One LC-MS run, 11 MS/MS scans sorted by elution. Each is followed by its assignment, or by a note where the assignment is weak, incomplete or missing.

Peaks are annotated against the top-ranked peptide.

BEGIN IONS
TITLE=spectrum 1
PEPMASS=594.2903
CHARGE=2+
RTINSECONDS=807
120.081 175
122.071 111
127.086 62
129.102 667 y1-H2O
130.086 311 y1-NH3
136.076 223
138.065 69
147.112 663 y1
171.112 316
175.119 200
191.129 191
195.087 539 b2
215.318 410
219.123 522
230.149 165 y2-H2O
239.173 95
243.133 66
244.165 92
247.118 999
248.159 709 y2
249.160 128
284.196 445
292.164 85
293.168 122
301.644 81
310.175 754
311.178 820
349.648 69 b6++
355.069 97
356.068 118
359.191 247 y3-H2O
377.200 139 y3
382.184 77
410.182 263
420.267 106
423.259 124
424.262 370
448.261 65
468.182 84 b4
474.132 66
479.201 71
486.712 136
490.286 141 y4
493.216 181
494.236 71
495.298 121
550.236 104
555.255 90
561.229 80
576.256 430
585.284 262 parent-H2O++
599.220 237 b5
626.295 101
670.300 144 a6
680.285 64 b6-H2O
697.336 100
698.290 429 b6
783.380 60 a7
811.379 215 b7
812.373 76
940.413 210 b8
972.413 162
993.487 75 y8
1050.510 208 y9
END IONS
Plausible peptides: {"HGTD[Carbamidomethyl]MVIETK": "medium, 70%", "something unlisted": "very low, 30%"}
Measured neutral mass: 1186.566 Da

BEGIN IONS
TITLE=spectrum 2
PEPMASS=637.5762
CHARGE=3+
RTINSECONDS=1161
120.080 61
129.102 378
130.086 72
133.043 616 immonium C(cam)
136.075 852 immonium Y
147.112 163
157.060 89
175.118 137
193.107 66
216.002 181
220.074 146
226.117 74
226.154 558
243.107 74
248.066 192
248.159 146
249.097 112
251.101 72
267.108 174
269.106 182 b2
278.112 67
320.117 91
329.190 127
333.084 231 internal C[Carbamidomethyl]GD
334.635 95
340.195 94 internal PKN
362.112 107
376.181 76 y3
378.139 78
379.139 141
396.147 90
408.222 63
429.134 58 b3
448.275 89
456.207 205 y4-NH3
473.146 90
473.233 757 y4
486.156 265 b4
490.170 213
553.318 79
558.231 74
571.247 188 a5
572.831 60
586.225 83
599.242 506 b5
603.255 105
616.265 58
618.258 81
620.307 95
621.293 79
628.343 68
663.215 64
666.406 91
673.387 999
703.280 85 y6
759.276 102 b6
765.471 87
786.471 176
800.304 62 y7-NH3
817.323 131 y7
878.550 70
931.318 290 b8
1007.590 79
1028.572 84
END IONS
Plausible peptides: {"HMC[Carbamidomethyl]GLC[Carbamidomethyl]GDYNDDPKND": "high, 99%"}
Mods: carbamidomethylation on C3 and carbamidomethylation on C6 | Elemental formula: C75H111N23O30S3 | Precursor error: +2.0 ppm | Backbone bonds with an ion: 10 of 15 | Measured neutral mass: 1909.707 Da

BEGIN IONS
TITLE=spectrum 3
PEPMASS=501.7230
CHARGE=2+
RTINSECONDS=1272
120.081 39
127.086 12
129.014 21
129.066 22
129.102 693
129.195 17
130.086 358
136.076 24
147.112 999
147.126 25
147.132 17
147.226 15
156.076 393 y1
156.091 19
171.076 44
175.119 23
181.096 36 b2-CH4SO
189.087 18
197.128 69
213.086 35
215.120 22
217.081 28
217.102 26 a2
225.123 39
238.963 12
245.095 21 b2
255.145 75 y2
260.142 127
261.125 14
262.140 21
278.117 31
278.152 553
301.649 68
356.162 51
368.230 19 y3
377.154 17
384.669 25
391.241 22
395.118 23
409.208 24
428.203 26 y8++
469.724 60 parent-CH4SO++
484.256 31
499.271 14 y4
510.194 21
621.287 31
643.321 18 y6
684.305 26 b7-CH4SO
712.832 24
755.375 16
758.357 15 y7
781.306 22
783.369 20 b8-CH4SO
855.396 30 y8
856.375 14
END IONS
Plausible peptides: {"M[Oxidation]PDGSMLVH": "fairly high, 90%"}
Mods: oxidation on M1 | Elemental formula: C41H67N11O14S2 | Precursor error: +0.4 ppm | Backbone bonds with an ion: 7 of 8 | Measured neutral mass: 1001.431 Da

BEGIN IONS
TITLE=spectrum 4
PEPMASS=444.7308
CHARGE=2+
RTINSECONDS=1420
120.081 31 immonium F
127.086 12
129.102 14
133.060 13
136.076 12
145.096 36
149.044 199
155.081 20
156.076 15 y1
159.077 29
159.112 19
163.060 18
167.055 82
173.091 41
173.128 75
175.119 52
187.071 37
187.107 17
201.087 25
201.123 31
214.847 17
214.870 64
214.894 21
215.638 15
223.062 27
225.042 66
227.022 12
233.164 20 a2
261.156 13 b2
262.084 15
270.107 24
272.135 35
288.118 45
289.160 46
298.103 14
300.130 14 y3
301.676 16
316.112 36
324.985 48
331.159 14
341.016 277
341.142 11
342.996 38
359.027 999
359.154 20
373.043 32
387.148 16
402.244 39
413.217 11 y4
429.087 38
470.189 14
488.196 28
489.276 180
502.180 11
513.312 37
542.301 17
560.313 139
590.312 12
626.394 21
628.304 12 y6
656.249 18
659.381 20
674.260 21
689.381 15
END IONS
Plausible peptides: {"IFTNISGH": "very low, 35%", "something unlisted": "medium, 65%"}
Measured neutral mass: 887.447 Da

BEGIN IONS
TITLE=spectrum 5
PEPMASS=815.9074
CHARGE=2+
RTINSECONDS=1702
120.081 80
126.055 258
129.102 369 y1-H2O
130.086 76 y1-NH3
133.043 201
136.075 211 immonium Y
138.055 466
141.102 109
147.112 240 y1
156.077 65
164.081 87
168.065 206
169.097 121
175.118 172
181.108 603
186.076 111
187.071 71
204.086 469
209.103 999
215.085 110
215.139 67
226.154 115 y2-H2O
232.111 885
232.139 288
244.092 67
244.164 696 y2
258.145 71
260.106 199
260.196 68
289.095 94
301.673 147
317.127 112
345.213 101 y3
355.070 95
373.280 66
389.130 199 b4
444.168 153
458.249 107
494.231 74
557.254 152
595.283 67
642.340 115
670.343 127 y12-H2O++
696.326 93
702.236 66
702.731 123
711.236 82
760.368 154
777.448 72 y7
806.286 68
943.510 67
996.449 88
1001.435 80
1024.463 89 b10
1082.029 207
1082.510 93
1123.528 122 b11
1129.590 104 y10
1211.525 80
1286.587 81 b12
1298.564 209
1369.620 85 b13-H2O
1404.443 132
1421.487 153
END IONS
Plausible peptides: {"SGEDITHNGIVYTPK": "high, 99%"}
Mods: none | Elemental formula: C71H111N19O25 | Precursor error: +0.2 ppm | Backbone bonds with an ion: 8 of 14 | Measured neutral mass: 1629.800 Da

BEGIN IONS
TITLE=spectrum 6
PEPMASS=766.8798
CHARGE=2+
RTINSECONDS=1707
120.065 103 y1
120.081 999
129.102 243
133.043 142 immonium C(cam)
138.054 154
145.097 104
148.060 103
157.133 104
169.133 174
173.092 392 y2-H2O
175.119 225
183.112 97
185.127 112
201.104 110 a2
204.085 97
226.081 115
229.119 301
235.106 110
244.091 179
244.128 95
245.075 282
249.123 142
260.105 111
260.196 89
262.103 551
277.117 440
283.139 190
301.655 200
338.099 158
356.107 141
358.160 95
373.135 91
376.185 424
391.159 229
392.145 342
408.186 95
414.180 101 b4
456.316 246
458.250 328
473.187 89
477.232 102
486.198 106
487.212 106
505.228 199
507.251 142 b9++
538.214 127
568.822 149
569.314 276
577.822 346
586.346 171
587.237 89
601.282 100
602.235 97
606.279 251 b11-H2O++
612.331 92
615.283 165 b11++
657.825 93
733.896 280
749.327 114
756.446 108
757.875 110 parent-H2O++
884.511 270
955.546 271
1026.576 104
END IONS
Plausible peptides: {"MPGQTKPLC[Carbamidomethyl]DTLAT": "low, 40%", "something unlisted": "low, 60%"}
Measured neutral mass: 1531.745 Da

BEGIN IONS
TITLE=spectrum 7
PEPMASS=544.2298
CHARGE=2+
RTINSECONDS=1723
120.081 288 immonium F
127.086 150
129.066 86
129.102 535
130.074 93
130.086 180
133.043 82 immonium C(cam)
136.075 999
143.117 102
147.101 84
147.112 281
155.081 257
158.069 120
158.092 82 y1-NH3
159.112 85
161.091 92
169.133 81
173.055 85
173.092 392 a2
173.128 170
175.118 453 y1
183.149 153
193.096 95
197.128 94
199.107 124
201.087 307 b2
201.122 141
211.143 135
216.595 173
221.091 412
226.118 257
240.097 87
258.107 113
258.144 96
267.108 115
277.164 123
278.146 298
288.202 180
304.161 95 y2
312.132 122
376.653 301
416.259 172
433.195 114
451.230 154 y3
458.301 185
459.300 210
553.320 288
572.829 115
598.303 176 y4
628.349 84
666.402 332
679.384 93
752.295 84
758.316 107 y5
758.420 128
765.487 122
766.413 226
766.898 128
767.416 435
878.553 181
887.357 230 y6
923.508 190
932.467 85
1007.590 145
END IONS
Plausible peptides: {"AEEC[Carbamidomethyl]FFER": "high, 99%"}
Mods: carbamidomethylation on C4 | Elemental formula: C47H66N12O16S | Precursor error: +0.9 ppm | Backbone bonds with an ion: 6 of 7 | Measured neutral mass: 1086.445 Da

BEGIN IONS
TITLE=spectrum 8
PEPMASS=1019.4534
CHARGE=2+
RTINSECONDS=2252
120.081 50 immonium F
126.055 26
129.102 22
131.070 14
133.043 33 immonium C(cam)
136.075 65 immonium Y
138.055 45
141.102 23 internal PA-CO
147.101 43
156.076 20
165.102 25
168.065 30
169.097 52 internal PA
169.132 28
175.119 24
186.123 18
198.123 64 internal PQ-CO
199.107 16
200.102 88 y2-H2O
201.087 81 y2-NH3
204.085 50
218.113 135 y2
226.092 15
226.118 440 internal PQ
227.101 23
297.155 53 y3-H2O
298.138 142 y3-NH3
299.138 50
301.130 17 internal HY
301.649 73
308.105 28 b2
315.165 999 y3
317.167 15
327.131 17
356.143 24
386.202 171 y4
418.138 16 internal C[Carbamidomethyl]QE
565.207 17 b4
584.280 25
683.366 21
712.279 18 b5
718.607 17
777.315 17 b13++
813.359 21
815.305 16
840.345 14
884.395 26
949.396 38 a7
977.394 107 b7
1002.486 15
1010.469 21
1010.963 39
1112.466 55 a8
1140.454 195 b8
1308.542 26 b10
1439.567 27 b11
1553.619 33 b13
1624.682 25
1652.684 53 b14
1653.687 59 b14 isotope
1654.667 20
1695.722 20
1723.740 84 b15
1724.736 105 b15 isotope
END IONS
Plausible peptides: {"FC[Carbamidomethyl]QEFQHYPAMGGVAPQA": "high, 99%"}
Mods: carbamidomethylation on C2 | Elemental formula: C91H128N24O26S2 | Precursor error: +2.4 ppm | Backbone bonds with an ion: 11 of 17 | Measured neutral mass: 2036.892 Da

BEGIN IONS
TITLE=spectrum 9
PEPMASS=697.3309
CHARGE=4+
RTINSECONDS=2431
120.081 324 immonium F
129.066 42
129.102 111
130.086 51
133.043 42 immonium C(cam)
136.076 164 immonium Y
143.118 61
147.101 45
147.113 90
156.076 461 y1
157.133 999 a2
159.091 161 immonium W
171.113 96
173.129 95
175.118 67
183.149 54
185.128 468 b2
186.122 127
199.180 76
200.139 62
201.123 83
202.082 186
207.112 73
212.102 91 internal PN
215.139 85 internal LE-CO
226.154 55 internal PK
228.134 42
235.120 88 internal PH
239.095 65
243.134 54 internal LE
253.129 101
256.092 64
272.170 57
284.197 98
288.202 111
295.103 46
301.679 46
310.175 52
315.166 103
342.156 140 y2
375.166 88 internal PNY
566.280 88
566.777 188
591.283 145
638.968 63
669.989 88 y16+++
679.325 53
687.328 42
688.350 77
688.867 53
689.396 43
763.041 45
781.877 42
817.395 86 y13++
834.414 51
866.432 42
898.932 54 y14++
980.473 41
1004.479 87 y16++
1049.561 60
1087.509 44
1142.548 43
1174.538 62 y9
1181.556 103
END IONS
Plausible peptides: {"ALEGSFSSPNYPKPHPELAYC[Carbamidomethyl]VWH": "fairly high, 90%"}
Mods: carbamidomethylation on C21 | Elemental formula: C129H180N32O36S | Precursor error: -0.5 ppm | Backbone bonds with an ion: 7 of 23 | Measured neutral mass: 2785.294 Da

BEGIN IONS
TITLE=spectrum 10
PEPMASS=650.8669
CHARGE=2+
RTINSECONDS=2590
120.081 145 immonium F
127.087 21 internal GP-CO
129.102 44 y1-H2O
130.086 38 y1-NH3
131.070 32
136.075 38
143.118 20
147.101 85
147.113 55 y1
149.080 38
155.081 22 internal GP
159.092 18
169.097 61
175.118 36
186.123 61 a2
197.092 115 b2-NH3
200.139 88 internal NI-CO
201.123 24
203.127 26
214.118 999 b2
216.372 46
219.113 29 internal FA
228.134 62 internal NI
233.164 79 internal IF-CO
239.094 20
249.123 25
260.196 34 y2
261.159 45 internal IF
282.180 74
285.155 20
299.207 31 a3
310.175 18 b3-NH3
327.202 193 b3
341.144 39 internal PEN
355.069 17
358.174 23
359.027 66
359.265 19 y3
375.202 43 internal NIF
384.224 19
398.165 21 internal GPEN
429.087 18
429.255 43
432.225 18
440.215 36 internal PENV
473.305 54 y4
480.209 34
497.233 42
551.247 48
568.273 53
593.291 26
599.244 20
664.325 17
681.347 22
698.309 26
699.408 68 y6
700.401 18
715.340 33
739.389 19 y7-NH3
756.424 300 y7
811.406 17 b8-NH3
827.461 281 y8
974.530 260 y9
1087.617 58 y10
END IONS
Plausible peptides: {"VNIFAGPENVIK": "high, 99%"}
Mods: none | Elemental formula: C60H97N15O17 | Precursor error: +0.4 ppm | Backbone bonds with an ion: 9 of 11 | Measured neutral mass: 1299.719 Da

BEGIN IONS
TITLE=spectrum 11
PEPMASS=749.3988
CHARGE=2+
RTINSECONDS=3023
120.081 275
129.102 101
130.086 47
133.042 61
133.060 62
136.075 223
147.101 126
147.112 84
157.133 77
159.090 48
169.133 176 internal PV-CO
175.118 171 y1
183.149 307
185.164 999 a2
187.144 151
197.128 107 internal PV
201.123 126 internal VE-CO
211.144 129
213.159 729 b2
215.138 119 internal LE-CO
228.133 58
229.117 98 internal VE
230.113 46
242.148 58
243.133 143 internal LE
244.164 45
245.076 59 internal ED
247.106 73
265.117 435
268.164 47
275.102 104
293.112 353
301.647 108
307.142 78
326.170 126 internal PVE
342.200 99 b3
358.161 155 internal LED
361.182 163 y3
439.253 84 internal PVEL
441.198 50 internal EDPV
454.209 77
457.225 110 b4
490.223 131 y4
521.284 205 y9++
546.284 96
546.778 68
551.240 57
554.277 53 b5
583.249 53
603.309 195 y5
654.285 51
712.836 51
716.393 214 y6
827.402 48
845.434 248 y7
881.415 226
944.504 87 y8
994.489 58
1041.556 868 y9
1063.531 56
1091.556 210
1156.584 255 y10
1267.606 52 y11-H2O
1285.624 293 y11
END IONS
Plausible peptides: {"VLEDPVELIEGER": "fairly high, 90%"}
Mods: none | Elemental formula: C65H108N16O24 | Precursor error: +7.2 ppm | Backbone bonds with an ion: 10 of 12 | Measured neutral mass: 1496.783 Da

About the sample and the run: Taxonomy: Mus musculus. Sample conditions: material: prostate tissue small extracellular vesicles; extract: ultracentrifugation with iodixanol density cushion. The peptides result from digestion with trypsin. Measured on Q Exactive HF (HCD).